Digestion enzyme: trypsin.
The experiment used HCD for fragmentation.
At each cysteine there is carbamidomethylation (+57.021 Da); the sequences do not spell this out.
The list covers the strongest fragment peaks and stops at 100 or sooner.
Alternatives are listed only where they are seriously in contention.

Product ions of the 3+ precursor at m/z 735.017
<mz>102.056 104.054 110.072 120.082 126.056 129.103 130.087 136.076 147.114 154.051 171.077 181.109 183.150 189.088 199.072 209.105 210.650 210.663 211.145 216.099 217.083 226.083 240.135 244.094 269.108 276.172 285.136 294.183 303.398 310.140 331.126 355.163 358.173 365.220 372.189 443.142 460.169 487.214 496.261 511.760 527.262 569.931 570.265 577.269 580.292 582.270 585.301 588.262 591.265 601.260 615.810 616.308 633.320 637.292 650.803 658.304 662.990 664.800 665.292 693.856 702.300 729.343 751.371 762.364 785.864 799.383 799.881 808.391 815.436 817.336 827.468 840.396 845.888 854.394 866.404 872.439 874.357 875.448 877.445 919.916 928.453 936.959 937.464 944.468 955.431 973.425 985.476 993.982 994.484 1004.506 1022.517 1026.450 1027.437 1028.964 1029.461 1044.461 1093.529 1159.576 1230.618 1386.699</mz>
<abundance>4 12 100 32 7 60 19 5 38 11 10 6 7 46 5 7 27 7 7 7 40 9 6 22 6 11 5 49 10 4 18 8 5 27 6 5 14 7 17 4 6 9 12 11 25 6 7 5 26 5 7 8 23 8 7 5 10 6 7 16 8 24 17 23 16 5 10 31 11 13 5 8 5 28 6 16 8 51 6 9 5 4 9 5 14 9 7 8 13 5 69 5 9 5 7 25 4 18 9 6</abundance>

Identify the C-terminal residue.
K = lysine.

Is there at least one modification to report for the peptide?
Yes. The peptide carries the following: deamidation on N7.

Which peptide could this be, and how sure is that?
SENEKNN[Deamidated]GVAHFLEHMAFK (99%)

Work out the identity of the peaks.
102.056 Imm-E
104.054 Imm-M
110.072 Imm-H
120.082 Imm-F
129.103 y1-18
130.087 y1-17
147.114 y1
181.109 AH-28 internal
189.088 a2
199.072 b2-18
209.105 AH internal
216.099 EN-28 internal
217.083 b2
226.083 EN-18 internal
244.094 EN internal
269.108 HM internal
276.172 y2-18
285.136 HF internal
294.183 y2
331.126 b3
358.173 KNN[Deamidated] internal
365.220 y3
372.189 NEK internal
443.142 b4-17
460.169 b4
487.214 b9^2+
496.261 y4
511.760 y8^2+
527.262 HFLE internal
580.292 y9^2+
588.262 b5
591.265 b11^2+
615.810 y10^2+
616.308 y10^2+ 13C
633.320 y5
662.990 y17^3+
664.800 b12^2+
693.856 y12^2+
729.343 precursor-17^3+
751.371 y13^2+
762.364 y6
785.864 b14^2+
799.383 y14-18^2+
799.881 y14-17^2+
808.391 y14^2+
817.336 b7
854.394 b15^2+
872.439 y15^2+
874.357 b8
875.448 y7
919.916 b16^2+
928.453 y16-17^2+
936.959 y16^2+
937.464 y16^2+ 13C
955.431 b17^2+
973.425 b9
985.476 y17-17^2+
993.982 y17^2+
994.484 y17^2+ 13C
1004.506 y8-18
1022.517 y8
1026.450 b10-18
1027.437 b10-17
1028.964 b18^2+
1029.461 b18^2+ 13C
1044.461 b10
1159.576 y9
1230.618 y10
1386.699 y12